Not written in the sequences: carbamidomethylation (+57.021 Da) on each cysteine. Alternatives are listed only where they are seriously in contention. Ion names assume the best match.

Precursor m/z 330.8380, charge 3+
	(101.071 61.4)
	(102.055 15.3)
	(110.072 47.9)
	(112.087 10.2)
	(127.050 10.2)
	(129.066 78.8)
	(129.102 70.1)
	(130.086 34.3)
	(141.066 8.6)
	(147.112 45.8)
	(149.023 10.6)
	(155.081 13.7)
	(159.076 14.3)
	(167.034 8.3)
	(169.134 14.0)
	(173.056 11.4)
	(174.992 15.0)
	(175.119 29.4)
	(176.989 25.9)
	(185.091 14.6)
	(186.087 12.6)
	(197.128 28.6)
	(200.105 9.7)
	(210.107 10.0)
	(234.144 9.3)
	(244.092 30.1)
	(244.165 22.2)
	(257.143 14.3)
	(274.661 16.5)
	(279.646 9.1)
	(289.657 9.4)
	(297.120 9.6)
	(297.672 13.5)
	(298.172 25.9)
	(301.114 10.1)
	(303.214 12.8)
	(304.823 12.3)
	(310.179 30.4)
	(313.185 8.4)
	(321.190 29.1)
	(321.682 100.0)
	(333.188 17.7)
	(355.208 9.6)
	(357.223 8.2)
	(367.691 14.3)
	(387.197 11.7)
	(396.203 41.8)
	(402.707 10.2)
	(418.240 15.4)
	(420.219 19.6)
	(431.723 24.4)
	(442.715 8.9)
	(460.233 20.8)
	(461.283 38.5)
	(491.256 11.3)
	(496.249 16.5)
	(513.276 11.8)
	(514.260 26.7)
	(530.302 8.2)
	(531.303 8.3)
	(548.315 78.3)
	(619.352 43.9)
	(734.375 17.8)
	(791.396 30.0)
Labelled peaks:
101.07  a2
112.09  imm(R-NH3)
129.07  b2
129.10  y1-H2O
130.09  y1-NH3
141.07  internal-AS-H2O
147.11  y1
159.08  internal-AS
173.06  internal-GD
186.09  internal-GAG
200.11  b3
244.09  internal-AGD
274.66  y5^2
301.11  internal-GAGD
303.21  y2
310.18  y6^2
367.69  y7^2
387.20  y8-H2O^2
396.20  y8^2
431.72  y9^2
460.23  y10^2
461.28  y4
530.30  y5-H2O
548.32  y5
619.35  y6
734.38  y7
791.40  y8
Sequences that fit:
1. AGAGDASGTRK - 99%
Molecular formula: C38H67N15O16
Error: +3.2 ppm
Intensity explained: 54%
Bonds covered: 9 of 10
Organism: Homo sapiens
Precursor neutral mass: 989.492 Da
Order not fixed by the main ion series: G8-T9

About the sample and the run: Derived from Homo sapiens. Sample details: material: cell line; strain: SNU119. Digest: trypsin. Precursor fragmentation: HCD.